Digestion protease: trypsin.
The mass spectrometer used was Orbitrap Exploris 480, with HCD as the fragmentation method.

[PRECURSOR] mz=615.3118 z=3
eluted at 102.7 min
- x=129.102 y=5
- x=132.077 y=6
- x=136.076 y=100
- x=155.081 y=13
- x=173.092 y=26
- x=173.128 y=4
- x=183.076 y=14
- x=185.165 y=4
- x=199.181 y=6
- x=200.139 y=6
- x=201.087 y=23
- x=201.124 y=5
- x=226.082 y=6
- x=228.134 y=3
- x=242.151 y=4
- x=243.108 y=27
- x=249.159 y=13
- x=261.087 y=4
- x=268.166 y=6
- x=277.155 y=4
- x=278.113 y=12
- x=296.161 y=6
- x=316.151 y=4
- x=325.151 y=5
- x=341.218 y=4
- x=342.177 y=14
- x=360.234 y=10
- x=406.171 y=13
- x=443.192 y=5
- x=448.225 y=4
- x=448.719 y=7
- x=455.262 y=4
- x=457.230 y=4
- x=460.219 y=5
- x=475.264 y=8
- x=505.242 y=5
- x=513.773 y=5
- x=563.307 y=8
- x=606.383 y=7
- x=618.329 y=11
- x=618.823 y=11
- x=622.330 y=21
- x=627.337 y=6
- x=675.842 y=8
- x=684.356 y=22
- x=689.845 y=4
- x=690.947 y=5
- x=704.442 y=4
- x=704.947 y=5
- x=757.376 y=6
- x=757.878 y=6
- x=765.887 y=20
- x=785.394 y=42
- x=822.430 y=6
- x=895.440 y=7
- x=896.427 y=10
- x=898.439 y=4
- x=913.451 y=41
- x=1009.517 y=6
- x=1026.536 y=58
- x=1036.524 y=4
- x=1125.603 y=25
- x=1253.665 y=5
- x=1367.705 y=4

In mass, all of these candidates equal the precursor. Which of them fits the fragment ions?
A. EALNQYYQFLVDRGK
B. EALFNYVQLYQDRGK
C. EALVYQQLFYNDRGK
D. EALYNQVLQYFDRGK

Answer: D
Matched b and y ions per candidate: 7 for A, 5 for B, 5 for C and 17 for D.

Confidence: 90%
Peak assignments: 129.102 y1-H2O, 136.076 imm. Y, 173.092 a2, 183.076 b2-H2O, 200.139 internal QV-CO, 201.087 b2, 228.134 internal QV, 242.151 internal LQ, 243.108 internal NQ, 249.159 internal LY-CO, 277.155 internal LY, 278.113 internal YN, 296.161 b3-H2O, 341.218 internal QVL, 342.177 internal NQV, 360.234 y3, 406.171 internal YNQ, 448.225 y7-H2O++, 448.719 y7-NH3++, 455.262 internal NQVL, 457.230 y7++, 475.264 y4, 505.242 internal YNQV, 513.773 y8++, 563.307 y9++, 618.329 y10-H2O++, 618.823 y10-NH3++, 622.330 y5, 627.337 y10++, 675.842 y11-NH3++, 684.356 y11++, 757.376 y12-NH3++, 757.878 y12-NH3++ M+1, 765.887 y12++, 785.394 y6, 822.430 y13++, 895.440 y7-H2O, 896.427 y7-NH3, 913.451 y7, 1009.517 y8-NH3, 1026.536 y8, 1125.603 y9, 1253.665 y10, 1367.705 y11